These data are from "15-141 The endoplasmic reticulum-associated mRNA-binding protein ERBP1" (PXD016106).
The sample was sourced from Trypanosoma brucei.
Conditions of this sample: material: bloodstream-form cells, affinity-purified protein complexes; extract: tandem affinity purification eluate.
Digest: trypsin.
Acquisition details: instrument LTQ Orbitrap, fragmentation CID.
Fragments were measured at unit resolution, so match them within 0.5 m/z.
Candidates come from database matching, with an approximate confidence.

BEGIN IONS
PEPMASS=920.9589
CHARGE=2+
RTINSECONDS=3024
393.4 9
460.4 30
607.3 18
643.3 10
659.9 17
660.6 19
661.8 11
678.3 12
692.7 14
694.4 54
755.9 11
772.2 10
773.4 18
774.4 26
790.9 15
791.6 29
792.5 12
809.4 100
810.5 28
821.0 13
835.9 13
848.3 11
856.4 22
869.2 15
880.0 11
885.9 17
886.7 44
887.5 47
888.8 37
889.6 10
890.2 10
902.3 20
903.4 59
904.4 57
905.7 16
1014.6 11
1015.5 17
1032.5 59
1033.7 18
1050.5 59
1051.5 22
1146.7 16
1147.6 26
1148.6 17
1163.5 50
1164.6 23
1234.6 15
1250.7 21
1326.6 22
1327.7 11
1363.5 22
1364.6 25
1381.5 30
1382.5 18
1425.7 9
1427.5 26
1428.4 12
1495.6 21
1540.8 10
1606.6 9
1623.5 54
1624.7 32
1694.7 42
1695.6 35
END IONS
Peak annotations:
460.4  y5
607.3  y6
678.3  b6
694.4  y7
773.4  b7-18
774.4  b7-17
791.6  b7
792.5  b7 13C
809.4  y8
810.5  y8 13C
887.5  b8-17
1014.6  b9-18
1015.5  b9-17
1032.5  b9
1033.7  b9 13C
1050.5  y10
1051.5  y10 13C
1147.6  b10
1148.6  b10 13C
1163.5  y11
1164.6  y11 13C
1234.6  b11
1326.6  y12
1327.7  y12 13C
1364.6  b12-17
1381.5  b12
1382.5  b12 13C
1427.5  y13
1428.4  y13 13C
1495.6  b14
1540.8  y14
1606.6  b15-17
1694.7  b16
1695.6  b16 13C
Leading candidate: NSVLTYLLQDSM[Oxidation]GGQAK (confidence 99%)
Modifications: oxidation on M12
Elemental formula: C78H129N21O28S
Bond coverage: 11 of 16
Protein match: Kinesin-like protein (Tb10.61.1750, Q388B7)
Residues: 765-781
Species: Trypanosoma brucei
Observed mass: 1839.903 Da
Order taken from the database: N1-V3, L8-Q9, Q15-A16